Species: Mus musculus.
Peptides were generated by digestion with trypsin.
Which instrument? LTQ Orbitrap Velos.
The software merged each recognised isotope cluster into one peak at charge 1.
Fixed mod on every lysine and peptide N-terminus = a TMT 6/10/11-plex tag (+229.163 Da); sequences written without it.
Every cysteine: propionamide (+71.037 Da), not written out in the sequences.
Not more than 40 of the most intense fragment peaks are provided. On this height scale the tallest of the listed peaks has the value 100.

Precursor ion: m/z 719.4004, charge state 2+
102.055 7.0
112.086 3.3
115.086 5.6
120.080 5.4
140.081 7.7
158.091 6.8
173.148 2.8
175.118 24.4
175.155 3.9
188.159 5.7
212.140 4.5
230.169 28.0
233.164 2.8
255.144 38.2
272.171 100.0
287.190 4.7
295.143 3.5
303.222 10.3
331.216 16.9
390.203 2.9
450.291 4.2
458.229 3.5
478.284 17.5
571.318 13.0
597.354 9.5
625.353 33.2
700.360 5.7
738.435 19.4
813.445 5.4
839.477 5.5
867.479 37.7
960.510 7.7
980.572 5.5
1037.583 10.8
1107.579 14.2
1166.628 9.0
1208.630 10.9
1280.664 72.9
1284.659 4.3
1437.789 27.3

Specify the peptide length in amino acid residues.
It contains 10 residues.

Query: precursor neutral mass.
By the relation M = (m/z − 1.00728) × 2, M is 1436.786 Da.

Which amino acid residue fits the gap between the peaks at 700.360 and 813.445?
Here the gap is 113.085, a match for leucine or isoleucine (L/I) with its residue mass of 113.084.

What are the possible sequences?
TFFIEIGEPR - almost certain, 99%

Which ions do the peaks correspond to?
272.17 = y2 | 255.14 = y2-NH3 | 867.48 = b5 | 625.35 = b3 | 230.17 = cleaved tag | 1437.79 = precursor | 175.12 = y1 | 738.44 = b4 | 478.28 = b2 | 331.22 = b1 | 1107.58 = y9 | 571.32 = y5 | 1037.58 = b7 | 303.22 = a1 | 597.35 = a3 | 1166.63 = b8 | 960.51 = y8 | 102.06 = Imm-E | 158.09 = y1-NH3 | 700.36 = y6 | 813.45 = y7 | 120.08 = Imm-F | 450.29 = a2 | 295.14 = internal FF | 112.09 = Imm-R-NH3 | 390.20 = internal FIE

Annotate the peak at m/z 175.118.
The peak at m/z 175.118 is assigned to y1, which represents the last residue (R), charge 1+.

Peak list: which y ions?
y1, y2, y5, y6, y7, y8 and y9.